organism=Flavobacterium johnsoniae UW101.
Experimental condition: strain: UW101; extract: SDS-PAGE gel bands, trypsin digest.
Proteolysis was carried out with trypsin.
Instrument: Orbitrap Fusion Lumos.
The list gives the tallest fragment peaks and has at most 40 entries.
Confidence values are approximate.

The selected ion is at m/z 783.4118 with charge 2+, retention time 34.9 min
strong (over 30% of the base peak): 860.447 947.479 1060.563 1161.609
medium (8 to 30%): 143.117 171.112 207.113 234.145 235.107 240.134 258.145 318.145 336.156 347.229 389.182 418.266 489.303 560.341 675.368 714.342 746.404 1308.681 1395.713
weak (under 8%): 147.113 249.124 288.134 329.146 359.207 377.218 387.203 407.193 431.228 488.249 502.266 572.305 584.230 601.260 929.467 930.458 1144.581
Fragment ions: 147.113 y1 | 234.145 y2 | 347.229 y3 | 418.266 y4 | 489.303 y5 | 560.341 y6 | 675.368 y7 | 746.404 y8 | 860.447 y9 | 947.479 y10 | 1060.563 y11 | 1161.609 y12 | 1308.681 y13 | 1395.713 y14 | 171.112 b2 | 258.145 b3 | 929.467 y10-H2O | 930.458 y10-NH3 | 1144.581 y12-NH3 | 572.305 y12-H2O²⁺ | 240.134 b3-H2O | 387.203 b4-H2O | 488.249 b5-H2O | 143.117 a2 | 207.113 SF-CO internal | 235.107 SF internal | 249.124 FT internal | 318.145 SFT-H2O internal | 329.146 ADAA internal | 336.156 SFT internal | 407.193 ASFT internal
Matches:
#1 VASFTLSNADAAALSK, probability 99%
Mods: none | Chemical formula: C68H112N18O24 | Theoretical neutral mass: 1564.8097 Da | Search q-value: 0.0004 | Protein: Peptidase subfamily M48-like protein (Fjoh_0225, A5FNF7) | Location: 38-53 | Measured neutral mass: 1564.809 Da | Order not fixed by the main ion series: V1-A2